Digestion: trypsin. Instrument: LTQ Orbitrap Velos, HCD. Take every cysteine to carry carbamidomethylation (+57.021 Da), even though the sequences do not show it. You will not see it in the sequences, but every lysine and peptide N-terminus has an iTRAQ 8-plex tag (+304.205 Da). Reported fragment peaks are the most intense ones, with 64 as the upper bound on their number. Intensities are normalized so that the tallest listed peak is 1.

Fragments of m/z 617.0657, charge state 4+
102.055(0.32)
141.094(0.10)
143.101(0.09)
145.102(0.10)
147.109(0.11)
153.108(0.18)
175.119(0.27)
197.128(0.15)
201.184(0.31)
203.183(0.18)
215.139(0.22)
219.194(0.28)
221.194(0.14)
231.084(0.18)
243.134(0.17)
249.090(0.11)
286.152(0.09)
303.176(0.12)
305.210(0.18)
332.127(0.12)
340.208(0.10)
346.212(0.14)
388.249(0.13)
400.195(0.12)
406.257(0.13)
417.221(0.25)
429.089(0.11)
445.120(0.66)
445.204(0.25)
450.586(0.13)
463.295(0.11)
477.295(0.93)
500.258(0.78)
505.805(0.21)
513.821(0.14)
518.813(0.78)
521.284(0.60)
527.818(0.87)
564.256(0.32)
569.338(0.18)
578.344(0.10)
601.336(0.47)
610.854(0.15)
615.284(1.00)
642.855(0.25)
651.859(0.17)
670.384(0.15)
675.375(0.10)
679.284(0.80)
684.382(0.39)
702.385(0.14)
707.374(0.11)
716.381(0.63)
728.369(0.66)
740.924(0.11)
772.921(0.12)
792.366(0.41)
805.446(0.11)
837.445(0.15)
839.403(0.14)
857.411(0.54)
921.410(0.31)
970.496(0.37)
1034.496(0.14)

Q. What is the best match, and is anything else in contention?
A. TDKTM(+15.99)TELEIDM(+15.99)NQR (firm)

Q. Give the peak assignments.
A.
- 615.284: y(5)-CH4SO
- 477.295: b(3)++
- 527.818: b(4)++
- 679.284: y(5)
- 518.813: b(4)-H2O++
- 500.258: y(4)-CH4SO
- 728.369: y(6)-CH4SO
- 716.381: b(7)++
- 521.284: b(2)
- 857.411: y(7)-CH4SO
- 601.336: b(5)++
- 792.366: y(6)
- 970.496: y(8)-CH4SO
- 102.055: immonium E
- 564.256: y(4)
- 921.410: y(7)
- 175.119: y(1)
- 642.855: b(6)-H2O++
- 417.221: y(3)
- 215.139: internal EL-CO
- 305.210: tag ion
- 243.134: internal EL
- 651.859: b(6)++
- 837.445: b(9)++
- 1034.496: y(8)
- 406.257: b(1)
- 400.195: y(3)-NH3
- 772.921: b(8)++
- 303.176: y(2)
- 707.374: b(7)-H2O++
- 249.090: internal TM(+15.99)
- 286.152: y(2)-NH3

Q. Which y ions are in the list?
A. y1, y2, y3, y4, y5, y6, y7 and y8.

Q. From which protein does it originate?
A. Ubiquitin carboxyl-terminal hydrolase (Usp5, A6ILL7, Rattus norvegicus), residues 289 to 303.